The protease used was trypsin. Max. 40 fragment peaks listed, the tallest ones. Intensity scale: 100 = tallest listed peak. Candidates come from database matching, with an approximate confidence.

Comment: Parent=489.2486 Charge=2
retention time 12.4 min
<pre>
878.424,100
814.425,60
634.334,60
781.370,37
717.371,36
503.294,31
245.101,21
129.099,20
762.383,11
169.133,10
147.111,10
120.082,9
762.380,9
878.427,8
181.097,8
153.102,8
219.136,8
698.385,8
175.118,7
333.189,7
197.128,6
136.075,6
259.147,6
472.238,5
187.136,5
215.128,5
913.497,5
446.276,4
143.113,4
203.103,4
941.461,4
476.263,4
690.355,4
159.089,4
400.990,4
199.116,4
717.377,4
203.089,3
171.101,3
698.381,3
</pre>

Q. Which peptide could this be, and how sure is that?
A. VPM(+15.99)MGITGR, probability 0.98

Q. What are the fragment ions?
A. 175.118 y1, 333.189 y3, 446.276 y4, 503.294 y5, 634.334 y6, 781.370 y7, 878.424 y8, 197.128 b2, 215.128 y4-NH3²⁺, 717.371 y7-CH4SO, 814.425 y8-CH4SO, 169.133 a2

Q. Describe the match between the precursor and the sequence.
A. Calculated m/z 489.2490 implies an error of -0.8 ppm.

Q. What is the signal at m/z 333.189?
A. The signal at m/z 333.189 is annotated y3: the last 3 residues (TGR), charge 1+.